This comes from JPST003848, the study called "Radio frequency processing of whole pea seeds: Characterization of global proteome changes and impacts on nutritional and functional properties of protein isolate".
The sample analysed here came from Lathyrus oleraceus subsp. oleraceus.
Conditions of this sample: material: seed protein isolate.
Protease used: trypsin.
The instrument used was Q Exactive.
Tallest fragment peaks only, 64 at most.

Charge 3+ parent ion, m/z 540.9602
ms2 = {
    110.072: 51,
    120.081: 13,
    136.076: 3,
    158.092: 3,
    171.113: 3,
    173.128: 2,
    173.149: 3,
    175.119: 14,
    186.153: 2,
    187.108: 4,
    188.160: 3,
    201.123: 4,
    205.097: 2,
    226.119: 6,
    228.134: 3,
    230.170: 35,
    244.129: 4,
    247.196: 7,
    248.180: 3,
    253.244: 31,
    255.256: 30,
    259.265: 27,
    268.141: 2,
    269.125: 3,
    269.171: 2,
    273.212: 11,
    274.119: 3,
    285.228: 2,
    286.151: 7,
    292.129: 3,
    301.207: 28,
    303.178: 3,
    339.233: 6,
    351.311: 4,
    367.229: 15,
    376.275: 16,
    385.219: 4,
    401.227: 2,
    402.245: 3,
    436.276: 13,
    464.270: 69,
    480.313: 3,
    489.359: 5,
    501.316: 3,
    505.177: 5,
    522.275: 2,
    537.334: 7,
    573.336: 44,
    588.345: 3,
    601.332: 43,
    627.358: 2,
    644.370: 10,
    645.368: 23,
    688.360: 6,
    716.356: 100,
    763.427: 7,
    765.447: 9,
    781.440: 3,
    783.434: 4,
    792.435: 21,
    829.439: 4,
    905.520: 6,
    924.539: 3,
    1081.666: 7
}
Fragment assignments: b4 = 716.356, b2 = 464.270, immonium H = 110.072, a3 = 573.336, b3 = 601.332, intact tag = 230.170, b1 = 301.207, y6 = 645.368, y7 = 792.435, y1 = 175.119, a2 = 436.276, immonium F = 120.081, a1 = 273.212, y2-NH3 = 286.151, a4 = 688.360, internal-GSV-H2O = 226.119, y8 = 905.520, b5 = 829.439, internal-GSV = 244.129, internal-SV = 187.108, y3-NH3 = 385.219, y5 = 588.345, immonium Y = 136.076, internal-FGS = 292.129, internal-FGS-H2O = 274.119, y3 = 402.245, y2 = 303.178, y1-NH3 = 158.092, y4 = 501.316, internal-VQ = 228.134, y6-H2O = 627.358, internal-FG = 205.097
Matches: {"[TMT6plex]-AYHDLFGSVVQR": 0.99}
Modifications: a TMT 6/10/11-plex tag on the N-terminus | Molecular formula: C71[13C]4H114N19[15N]O20 | Calculated mass: 1619.8623 Da | Mass error: -2.2 ppm | Share of listed intensity explained: 70% | Backbone bonds with an ion: 11 of 11 | Protein: NAD(P)-binding domain-containing protein (KIW84_041239, A0A9D4X7J3) | Location: 280-291 | Observed mass: 1619.859 Da